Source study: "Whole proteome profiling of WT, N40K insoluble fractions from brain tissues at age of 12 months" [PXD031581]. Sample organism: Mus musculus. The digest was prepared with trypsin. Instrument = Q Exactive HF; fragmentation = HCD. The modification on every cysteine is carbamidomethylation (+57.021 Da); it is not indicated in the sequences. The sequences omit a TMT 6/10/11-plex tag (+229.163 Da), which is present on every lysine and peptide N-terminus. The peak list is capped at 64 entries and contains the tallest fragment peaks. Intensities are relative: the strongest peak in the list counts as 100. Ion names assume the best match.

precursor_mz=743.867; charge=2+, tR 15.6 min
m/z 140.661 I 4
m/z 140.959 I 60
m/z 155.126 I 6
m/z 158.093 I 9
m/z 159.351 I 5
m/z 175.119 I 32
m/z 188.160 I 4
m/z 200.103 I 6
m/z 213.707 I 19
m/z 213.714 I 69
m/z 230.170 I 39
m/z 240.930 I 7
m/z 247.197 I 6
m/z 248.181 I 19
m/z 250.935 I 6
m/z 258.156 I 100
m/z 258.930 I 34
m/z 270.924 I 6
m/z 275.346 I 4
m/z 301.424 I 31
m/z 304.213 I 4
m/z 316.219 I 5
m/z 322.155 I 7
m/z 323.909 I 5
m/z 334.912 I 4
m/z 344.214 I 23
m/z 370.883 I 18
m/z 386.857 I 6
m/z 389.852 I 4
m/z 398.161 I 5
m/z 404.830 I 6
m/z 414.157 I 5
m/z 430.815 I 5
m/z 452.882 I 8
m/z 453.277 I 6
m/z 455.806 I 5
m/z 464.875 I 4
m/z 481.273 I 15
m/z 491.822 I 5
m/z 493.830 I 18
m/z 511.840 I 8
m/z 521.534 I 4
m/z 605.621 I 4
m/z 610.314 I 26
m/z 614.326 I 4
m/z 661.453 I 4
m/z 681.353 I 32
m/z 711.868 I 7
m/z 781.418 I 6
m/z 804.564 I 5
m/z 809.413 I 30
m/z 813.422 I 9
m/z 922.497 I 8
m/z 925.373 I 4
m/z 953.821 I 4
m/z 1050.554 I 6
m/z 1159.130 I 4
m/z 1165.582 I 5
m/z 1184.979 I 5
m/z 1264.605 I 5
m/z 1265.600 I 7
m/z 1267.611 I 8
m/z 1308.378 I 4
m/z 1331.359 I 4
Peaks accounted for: {"y(1)+ +R": 175.119, "y(2)+ +M(+15.99)": 322.155, "b(1)+ +N": 344.214, "b(2)+ +H": 481.273, "b(3)+ +E": 610.314, "b(4)+ +A": 681.353, "b(5)+ +Q": 809.413, "b(6)+ +I": 922.497, "b(7)+ +Q": 1050.554, "b(8)+ +D": 1165.582, "y(1)-NH3+": 158.093, "y(2)-CH4SO+": 258.156, "y(5)-CH4SO+": 614.326, "y(7)-CH4SO+": 813.422, "a(1)+": 316.219, "a(2)+": 453.277, "a(5)+": 781.418, "parent-CH4SO++": 711.868, "whole tag": 230.170}
Best match: NHEAQIQDM(+15.99)R - confident, 99%
Cleavages seen: 9 of 9 | Neutral mass: 1485.719 Da